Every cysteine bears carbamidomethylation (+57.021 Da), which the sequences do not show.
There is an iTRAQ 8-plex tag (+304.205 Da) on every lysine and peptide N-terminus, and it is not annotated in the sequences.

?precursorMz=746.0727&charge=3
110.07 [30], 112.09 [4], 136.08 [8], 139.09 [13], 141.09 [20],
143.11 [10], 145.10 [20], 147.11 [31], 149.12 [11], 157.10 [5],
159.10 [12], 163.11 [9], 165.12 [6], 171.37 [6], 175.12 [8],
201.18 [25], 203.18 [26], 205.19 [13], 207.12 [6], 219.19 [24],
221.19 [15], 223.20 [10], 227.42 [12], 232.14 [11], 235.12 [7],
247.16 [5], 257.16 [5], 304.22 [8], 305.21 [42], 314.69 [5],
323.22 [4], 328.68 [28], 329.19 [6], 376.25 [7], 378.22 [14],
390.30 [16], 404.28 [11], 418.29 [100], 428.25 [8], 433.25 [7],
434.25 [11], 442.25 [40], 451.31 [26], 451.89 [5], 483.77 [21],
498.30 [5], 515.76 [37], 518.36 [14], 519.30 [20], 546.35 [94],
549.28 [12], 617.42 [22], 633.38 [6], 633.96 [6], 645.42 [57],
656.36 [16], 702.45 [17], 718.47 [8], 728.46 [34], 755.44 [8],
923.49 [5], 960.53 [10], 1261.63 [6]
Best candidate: VDHVQM(ox)IVLDEADK
How sure: 99%
Alternatives: none found
Calculated monoisotopic mass: 2235.2030 Da | Matched intensity: 25% | Backbone bonds with an ion: 7 of 13 | Protein match: Probable ATP-dependent RNA helicase DDX6 (DDX6, A0A452G600) | Protein's organism: Capra hircus
Explained peaks: 451.31: y1 | 404.28: b1 | 519.30: b2 | 656.36: b3 | 328.68: b3 2+ | 755.44: b4 | 378.22: b4 2+ | 442.25: b5 2+ | 515.76: b6 2+ | 110.07: H immonium | 305.21: intact tag

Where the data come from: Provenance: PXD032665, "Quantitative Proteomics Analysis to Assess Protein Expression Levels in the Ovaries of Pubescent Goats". In terms of species, the sample is from Capra hircus. Experimental condition: strain: Anhui white goat; material: ovary; itraq mix: prepubertal and pubertal ovaries. enzyme=trypsin. What were the spectra measured on? Q Exactive HF.